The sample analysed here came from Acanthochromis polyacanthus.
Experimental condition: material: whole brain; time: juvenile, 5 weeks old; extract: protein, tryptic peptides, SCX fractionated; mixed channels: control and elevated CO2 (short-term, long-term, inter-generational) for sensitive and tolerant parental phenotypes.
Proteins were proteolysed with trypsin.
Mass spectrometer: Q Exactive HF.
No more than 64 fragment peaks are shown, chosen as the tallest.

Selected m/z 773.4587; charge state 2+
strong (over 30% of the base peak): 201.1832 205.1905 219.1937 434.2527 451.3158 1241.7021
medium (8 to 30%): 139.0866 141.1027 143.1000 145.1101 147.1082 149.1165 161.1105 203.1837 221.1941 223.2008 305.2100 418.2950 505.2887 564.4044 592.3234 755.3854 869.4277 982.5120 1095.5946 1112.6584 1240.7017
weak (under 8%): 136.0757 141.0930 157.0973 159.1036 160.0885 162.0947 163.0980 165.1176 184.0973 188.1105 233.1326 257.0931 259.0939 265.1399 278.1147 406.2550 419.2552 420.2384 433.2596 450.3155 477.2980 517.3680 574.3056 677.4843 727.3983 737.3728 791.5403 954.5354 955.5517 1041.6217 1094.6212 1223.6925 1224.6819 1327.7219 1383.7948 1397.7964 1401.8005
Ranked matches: {"(+304.21)-EASYNLIK(+304.21)": "very strong, 99%"}
Modified residues: an iTRAQ 8-plex tag on the N-terminus and an iTRAQ 8-plex tag on K8 | Share of listed intensity explained: 32% | Cleavages seen: 7 of 7 | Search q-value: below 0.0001 | Neutral mass: 1544.903 Da
What each peak is: 451.3158 [y1] | 434.2527 [b1] | 869.4277 [b5] | 982.5120 [b6] | 505.2887 [b2] | 305.2100 [cleaved tag] | 1095.5946 [b7] | 564.4044 [y2] | 592.3234 [b3] | 1112.6584 [y7] | 755.3854 [b4] | 1041.6217 [y6] | 136.0757 [Y immonium] | 737.3728 [b4-H2O] | 677.4843 [y3] | 406.2550 [a1] | 477.2980 [a2]